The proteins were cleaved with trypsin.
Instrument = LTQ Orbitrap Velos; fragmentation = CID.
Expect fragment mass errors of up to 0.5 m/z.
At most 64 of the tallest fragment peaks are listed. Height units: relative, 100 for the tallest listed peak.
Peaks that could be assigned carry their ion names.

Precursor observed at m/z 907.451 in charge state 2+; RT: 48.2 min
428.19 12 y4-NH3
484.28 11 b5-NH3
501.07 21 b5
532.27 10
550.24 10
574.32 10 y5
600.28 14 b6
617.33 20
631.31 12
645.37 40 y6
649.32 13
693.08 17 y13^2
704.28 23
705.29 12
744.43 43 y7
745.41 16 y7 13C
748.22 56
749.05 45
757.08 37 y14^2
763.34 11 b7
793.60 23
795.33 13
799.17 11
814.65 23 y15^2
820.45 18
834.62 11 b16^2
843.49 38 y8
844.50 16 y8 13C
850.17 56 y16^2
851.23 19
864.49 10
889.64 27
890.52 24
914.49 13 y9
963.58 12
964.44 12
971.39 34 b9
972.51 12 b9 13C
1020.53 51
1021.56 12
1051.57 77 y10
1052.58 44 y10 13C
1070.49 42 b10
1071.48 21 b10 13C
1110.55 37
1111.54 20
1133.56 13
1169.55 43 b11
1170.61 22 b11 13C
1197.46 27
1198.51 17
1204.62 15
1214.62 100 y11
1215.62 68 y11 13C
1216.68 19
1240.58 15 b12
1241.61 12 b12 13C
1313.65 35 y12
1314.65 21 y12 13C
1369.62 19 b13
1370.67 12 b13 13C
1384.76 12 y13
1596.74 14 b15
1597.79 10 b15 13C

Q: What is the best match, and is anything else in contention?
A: DADQAVYHAVVAEQVAK
Match probability: 0.90
Competing matches: nothing close

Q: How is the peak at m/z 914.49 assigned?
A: That peak, m/z 914.49, is y9: the last 9 residues (AVVAEQVAK), charge 1+.

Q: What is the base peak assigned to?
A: The ion y11 gives the peak at m/z 1214.62; it corresponds to the last 11 residues (YHAVVAEQVAK), charge 1+.

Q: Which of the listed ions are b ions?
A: b5, b6, b7, b9, b10, b11, b12, b13, b15 and b16.

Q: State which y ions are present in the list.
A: y5, y6, y7, y8, y9, y10, y11, y12, y13, y14, y15 and y16.